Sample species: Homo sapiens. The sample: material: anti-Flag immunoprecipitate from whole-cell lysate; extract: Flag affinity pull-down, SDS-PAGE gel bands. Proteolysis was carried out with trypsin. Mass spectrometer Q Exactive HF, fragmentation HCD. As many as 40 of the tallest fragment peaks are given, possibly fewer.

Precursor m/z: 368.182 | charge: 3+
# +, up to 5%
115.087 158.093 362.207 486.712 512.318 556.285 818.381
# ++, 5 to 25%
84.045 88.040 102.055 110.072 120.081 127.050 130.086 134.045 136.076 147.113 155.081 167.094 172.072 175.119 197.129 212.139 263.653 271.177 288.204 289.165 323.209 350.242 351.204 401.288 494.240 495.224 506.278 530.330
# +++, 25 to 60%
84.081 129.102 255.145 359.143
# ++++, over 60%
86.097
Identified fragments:
| m/z | ion |
|---|---|
| 84.081 | immonium K-NH3 |
| 86.097 | immonium L/I |
| 88.040 | immonium D |
| 110.072 | immonium H |
| 120.081 | immonium F |
| 129.102 | y1-H2O |
| 130.086 | y1-NH3 |
| 147.113 | y1 |
| 362.207 | y3 |
| 486.712 | y8-NH3²⁺ |
| 495.224 | y8²⁺ |
| 556.285 | y4 |
| 818.381 | y6 |
Top candidate: LGNDFH(cam)TNK (75%)
Observed mass: 1101.524 Da